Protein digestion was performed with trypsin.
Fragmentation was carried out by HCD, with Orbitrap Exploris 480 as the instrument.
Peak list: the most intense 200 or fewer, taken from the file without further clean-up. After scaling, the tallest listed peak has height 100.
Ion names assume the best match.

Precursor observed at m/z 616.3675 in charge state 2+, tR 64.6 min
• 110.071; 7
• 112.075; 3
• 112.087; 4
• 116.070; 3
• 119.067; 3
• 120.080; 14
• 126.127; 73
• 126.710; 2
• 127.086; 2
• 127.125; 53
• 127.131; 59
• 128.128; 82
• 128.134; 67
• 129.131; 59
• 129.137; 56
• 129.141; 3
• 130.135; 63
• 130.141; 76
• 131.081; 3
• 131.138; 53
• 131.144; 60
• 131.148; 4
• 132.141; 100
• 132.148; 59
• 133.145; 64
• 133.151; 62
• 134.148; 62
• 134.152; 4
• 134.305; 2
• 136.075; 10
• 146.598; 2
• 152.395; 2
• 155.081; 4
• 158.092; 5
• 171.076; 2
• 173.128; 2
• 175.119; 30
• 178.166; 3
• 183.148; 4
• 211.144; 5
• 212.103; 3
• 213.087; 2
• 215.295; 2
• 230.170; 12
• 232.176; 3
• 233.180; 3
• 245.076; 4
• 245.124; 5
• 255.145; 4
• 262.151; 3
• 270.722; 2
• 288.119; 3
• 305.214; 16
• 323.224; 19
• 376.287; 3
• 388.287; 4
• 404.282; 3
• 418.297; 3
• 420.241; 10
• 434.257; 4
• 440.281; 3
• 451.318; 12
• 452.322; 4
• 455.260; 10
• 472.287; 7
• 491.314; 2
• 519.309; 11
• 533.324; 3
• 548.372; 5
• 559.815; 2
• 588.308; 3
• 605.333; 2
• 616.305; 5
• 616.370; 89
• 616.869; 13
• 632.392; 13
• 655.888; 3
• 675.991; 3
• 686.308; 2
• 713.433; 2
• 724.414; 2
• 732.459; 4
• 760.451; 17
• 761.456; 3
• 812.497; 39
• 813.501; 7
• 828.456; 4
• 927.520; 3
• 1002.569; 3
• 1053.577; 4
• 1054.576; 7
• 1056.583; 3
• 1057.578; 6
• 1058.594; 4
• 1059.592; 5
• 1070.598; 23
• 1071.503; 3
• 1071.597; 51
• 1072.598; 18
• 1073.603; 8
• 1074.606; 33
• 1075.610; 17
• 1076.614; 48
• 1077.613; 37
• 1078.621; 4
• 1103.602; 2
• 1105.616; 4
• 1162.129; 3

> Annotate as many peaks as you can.
175.119 is y1, 262.151 is y2, 472.287 is y4, 713.433 is y6, 812.497 is y7, 420.241 is b1, 519.309 is b2, 632.392 is b3, 760.451 is b4, 158.092 is y1-NH3, 245.124 is y2-NH3, 455.260 is y4-NH3, 491.314 is a2, 732.459 is a4, 616.370 is p^2, 112.087 is imm(R-NH3), 305.214 is cleaved tag, 126.127 is reporter, 127.125 is reporter, 127.131 is reporter, 128.128 is reporter, 128.134 is reporter, 129.131 is reporter, 129.137 is reporter, 129.141 is reporter, 130.135 is reporter, 130.141 is reporter, 131.138 is reporter, 131.144 is reporter, 131.148 is reporter, 132.141 is reporter, 132.148 is reporter, 133.145 is reporter, 133.151 is reporter, 134.148 is reporter, 134.152 is reporter, 616.869 is p^2 M+1, 761.456 is b4 M+1, 813.501 is y7 M+1

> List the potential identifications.
1. (+304.21)-DVLQPLSR | 98%